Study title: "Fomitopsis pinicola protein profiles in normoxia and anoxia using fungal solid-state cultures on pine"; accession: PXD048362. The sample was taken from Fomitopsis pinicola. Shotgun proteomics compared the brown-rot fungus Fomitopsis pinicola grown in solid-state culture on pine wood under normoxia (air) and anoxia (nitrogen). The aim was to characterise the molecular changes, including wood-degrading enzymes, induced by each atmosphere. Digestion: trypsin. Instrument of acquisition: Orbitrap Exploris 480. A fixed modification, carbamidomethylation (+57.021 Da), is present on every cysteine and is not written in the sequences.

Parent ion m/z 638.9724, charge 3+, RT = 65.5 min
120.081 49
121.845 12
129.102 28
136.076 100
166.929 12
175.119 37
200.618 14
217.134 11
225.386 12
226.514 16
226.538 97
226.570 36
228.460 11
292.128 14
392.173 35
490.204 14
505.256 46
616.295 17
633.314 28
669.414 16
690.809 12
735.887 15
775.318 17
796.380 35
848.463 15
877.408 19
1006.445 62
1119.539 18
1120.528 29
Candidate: AYREEIDELYQLGCR
Estimated probability: 0.99
Other possibilities: nothing close
Elemental formula: C82H127N23O28S | Calculated monoisotopic mass: 1913.8942 Da | Mass error: +0.6 ppm | Explained intensity: 50% | Bond coverage: 7 of 14 | Observed mass: 1913.895 Da | Order taken from the database: A1-D7, G13-C14
Matched peaks:
immonium Y	136.076
y1	175.119
internal-YQ	292.128
y3	392.173
y4	505.256
y5-NH3	616.295
y5	633.314
y6	796.380
b7	877.408
b8	1006.445
b9	1119.539